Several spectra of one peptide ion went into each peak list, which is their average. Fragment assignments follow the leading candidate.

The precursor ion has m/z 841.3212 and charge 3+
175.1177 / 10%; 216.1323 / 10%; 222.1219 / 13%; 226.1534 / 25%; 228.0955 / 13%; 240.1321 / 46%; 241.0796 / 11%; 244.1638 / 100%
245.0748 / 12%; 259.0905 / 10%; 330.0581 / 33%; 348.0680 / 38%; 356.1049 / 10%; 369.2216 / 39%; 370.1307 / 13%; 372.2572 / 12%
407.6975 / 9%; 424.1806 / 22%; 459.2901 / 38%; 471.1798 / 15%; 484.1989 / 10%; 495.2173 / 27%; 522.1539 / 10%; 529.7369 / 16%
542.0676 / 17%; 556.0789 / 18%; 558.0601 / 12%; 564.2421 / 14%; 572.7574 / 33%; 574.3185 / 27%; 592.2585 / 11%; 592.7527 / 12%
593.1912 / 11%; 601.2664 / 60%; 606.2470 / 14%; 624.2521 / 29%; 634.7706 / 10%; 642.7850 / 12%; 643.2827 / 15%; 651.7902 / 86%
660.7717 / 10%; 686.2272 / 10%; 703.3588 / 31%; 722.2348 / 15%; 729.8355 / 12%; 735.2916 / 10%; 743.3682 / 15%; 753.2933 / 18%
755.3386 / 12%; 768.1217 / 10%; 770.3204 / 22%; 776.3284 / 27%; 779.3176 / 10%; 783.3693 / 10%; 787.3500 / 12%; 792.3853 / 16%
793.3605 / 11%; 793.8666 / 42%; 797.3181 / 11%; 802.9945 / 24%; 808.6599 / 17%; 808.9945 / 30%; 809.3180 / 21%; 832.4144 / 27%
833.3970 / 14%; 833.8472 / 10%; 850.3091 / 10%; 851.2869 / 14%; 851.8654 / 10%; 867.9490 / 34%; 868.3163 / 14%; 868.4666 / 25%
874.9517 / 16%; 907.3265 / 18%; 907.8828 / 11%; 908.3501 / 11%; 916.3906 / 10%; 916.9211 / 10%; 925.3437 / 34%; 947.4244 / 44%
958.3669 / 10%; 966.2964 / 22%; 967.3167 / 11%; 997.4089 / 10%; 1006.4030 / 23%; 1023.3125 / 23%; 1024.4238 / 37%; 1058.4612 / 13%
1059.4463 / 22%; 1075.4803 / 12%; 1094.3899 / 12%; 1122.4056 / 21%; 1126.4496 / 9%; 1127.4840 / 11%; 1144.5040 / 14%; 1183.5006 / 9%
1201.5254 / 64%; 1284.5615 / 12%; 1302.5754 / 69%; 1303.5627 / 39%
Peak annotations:
| m/z | ion |
|---|---|
| 244.1638 | y_2 |
| 372.2572 | y_3 |
| 459.2901 | y_4 |
| 574.3185 | y_5 |
| 703.3588 | y_6 |
| 947.4244 | y_8 |
| 1075.4803 | y_9 |
| 240.1321 | b_2 |
| 522.1539 | b_4 |
| 593.1912 | b_5 |
| 722.2348 | b_6 |
| 851.2869 | b_7 |
| 966.2964 | b_8 |
| 1023.3125 | b_9 |
| 1122.4056 | b_10 |
| 226.1534 | y_2-H2O |
| 407.6975 | y_7-H2O++ |
| 1058.4612 | y_9-NH3 |
| 529.7369 | y_9-NH3++ |
| 1144.5040 | y_10-H3PO4 |
| 572.7574 | y_10-H3PO4++ |
| 1201.5254 | y_11-H3PO4 |
| 601.2664 | y_11-H3PO4++ |
| 1302.5754 | y_12-H3PO4 |
| 651.7902 | y_12-H3PO4++ |
| 729.8355 | y_14-H3PO4++ |
| 770.3204 | y_14-NH3++ |
| 787.3500 | y_15-H3PO4++ |
| 851.8654 | y_16-H3PO4++ |
| 916.3906 | y_17-H3PO4++ |
| 222.1219 | b_2-H2O |
| 424.1806 | b_4-H3PO4 |
| 495.2173 | b_5-H3PO4 |
| 624.2521 | b_6-H3PO4 |
| 753.2933 | b_7-H3PO4 |
| 868.3163 | b_8-H3PO4 |
| 925.3437 | b_9-H3PO4 |
| 1024.4238 | b_10-H3PO4 |
| 1094.3899 | a_10 |
| 808.6599 | p-H3PO4+++ |
| 216.1323 | int. SK |
| 241.0796 | int. EE-H2O |
| 245.0748 | int. ED |
| 259.0905 | int. EE |
| 808.9945 | p-H3PO4+++ 13C |
| 809.3180 | p-H3PO4+++ 13C2 |
| 1303.5627 | y_12-H3PO4 13C |
Likeliest peptide: Q[-17.0265]KS[+79.9663]DAEEDGVTGS[+79.9663]QDEEDSKPK
Conf.: 99%
Bond coverage: 15 of 21
Species: Mus musculus

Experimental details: The biological material was derived from Mus musculus. Fragmentation = HCD.